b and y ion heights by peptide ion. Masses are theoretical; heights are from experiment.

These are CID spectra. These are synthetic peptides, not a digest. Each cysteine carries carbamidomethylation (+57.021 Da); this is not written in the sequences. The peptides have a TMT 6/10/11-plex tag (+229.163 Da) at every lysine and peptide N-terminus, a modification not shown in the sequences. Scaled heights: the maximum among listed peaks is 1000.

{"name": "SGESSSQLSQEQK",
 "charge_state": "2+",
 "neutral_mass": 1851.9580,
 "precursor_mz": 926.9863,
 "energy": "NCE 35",
 "peakList": [[1536.770, 140, "y12+"], [1479.749, 80, "y11+"], [1477.697, 300, "b12+"], [1350.706, 620, "y10+"], [1349.638, 470, "b11+"], [1263.674, 210, "y9+"], [1220.596, 170, "b10+"], [1176.642, 190, "y8+"], [1092.537, 200, "b9+"], [1089.610, 160, "y7+"], [1005.505, 550, "b8+"], [961.552, 350, "y6+"], [892.421, 420, "b7+"], [848.468, 1000, "y5+"], [764.362, 210, "b6+"], [761.435, 210, "y4+"], [677.330, 150, "b5+"], [633.377, 350, "y3+"], [632.341, 10, "y9++"], [590.298, 130, "b4+"], [504.334, 480, "y2+"], [503.266, 510, "b3+"], [376.276, 300, "y1+"], [374.224, 60, "b2+"], [317.202, 70, "b1+"]]}

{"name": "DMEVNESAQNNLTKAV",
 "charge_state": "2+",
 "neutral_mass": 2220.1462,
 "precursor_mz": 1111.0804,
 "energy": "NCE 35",
 "peakList": [[1876.964, 80, "y15+"], [1745.923, 50, "y14+"], [1675.780, 80, "b13+"], [1616.880, 140, "y13+"], [1574.732, 110, "b12+"], [1517.812, 270, "y12+"], [1461.648, 100, "b11+"], [1403.769, 120, "y11+"], [1347.605, 110, "b10+"], [1274.727, 380, "y10+"], [1233.562, 190, "b9+"], [1187.695, 180, "y9+"], [1116.657, 50, "y8+"], [1052.541, 1000, "b15++"], [1034.466, 250, "b7+"], [1017.022, 940, "b14++"], [988.599, 230, "y7+"], [947.434, 430, "b6+"], [874.556, 130, "y6+"], [818.392, 250, "b5+"], [760.513, 100, "y5+"], [704.349, 260, "b4+"], [647.429, 170, "y4+"], [605.280, 430, "b3+"], [546.381, 110, "y3+"], [476.238, 100, "b2+"], [345.197, 120, "b1+"]]}

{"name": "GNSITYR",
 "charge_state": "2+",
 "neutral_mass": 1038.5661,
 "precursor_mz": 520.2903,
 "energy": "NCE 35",
 "peakList": [[865.462, 120, "b6+"], [753.389, 30, "y6+"], [702.398, 270, "b5+"], [639.346, 30, "y5+"], [601.351, 210, "b4+"], [552.314, 20, "y4+"], [488.267, 1000, "b3+"], [439.230, 50, "y3+"], [401.235, 50, "b2+"], [377.198, 40, "y6++"], [338.182, 40, "y2+"], [287.192, 40, "b1+"], [175.119, 150, "y1+"]]}